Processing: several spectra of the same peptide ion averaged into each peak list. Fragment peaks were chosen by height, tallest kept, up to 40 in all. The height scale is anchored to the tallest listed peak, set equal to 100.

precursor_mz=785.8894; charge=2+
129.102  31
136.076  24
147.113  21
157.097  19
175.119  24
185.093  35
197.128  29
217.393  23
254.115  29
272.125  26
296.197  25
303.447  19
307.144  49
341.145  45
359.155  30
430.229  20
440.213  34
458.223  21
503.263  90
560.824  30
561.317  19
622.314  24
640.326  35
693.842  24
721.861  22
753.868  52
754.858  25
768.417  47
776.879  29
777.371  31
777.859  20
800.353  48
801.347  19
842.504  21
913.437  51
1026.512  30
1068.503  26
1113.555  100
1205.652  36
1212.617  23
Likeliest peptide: PSSSVSLLC(+57.02)HPVC(+57.02)K
Match confidence: 0.99
Modified residues: carbamidomethylation on C9 and carbamidomethylation on C13; Monoisotopic mass: 1569.7643 Da; Stretches of unproven order: P1-S2, P11-V12
Ions assigned:
y_1	147.113
y_2	307.144
y_4	503.263
y_5	640.326
y_6	800.353
y_7	913.437
y_8	1026.512
y_9	1113.555
y_10	1212.617
y_12^2	693.842
b_2	185.093
b_3	272.125
b_4	359.155
b_5	458.223
b_10	1068.503
y_1-H2O	129.102
b_3-H2O	254.115
b_4-H2O	341.145
b_5-H2O	440.213
a_2	157.097
a_5	430.229
precursor-H2O^2	776.879
precursor-NH3^2	777.371
internal-PV	197.128
precursor-NH3^2 isotope	777.859
y_6 isotope	801.347

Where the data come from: The sample under study is from Escherichia coli. The experiment used HCD for fragmentation.